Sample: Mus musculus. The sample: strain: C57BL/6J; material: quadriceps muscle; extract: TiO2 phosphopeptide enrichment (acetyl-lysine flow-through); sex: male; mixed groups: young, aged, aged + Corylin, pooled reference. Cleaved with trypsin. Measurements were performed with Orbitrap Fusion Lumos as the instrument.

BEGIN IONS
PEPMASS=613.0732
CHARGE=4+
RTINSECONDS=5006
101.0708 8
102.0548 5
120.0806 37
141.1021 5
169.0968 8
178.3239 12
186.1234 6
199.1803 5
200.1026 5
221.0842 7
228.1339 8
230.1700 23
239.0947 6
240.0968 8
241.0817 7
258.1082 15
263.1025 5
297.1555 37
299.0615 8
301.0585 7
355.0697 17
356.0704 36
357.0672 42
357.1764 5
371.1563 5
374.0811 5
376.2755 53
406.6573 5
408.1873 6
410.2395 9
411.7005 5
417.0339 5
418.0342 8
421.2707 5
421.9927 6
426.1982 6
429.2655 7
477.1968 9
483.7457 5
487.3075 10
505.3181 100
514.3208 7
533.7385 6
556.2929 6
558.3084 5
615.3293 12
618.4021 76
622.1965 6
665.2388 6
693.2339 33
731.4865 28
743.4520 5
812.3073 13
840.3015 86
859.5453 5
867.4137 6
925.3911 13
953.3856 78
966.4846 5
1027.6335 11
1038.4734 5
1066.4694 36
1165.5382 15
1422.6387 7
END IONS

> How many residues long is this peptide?
Number of residues: 16.

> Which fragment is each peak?
| m/z | ion |
|---|---|
| 505.32 | y2 |
| 840.30 | b4 |
| 953.39 | b5 |
| 618.40 | y3 |
| 376.28 | y1 |
| 297.16 | internal-PAQ |
| 120.08 | imm F |
| 1066.47 | b6 |
| 693.23 | b3 |
| 731.49 | y4 |
| 230.17 | whole tag |
| 1165.54 | b7 |
| 258.11 | internal-QE |
| 812.31 | a4 |
| 925.39 | a5 |
| 1027.63 | y7 |
| 487.31 | y2-H2O |
| 410.24 | internal-PAQI |
| 228.13 | internal-VQ |
| 101.07 | imm Q |
| 240.10 | internal-QE-H2O |
| 169.10 | internal-PA |
| 514.32 | y7(2+) |
| 1422.64 | b9 |
| 622.20 | b2 |
| 665.24 | a3 |
| 426.20 | internal-QEPA |
| 1038.47 | a6 |
| 357.18 | internal-VQE |
| 141.10 | internal-PA-CO |
| 421.27 | y5-H2O(2+) |
| 200.10 | internal-AQ |
| 859.55 | y5 |
| 102.05 | imm E |

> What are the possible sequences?
#1 (tmt)-C(mmts)Y(ph)AFLLVQEPAQIIEK(tmt) | 99%

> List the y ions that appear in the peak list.
y1, y2, y3, y4, y5 and y7.

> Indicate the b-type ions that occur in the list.
b2, b3, b4, b5, b6, b7 and b9.

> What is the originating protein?
Titin (Ttn, A2ASS6), residues 6019 to 6034.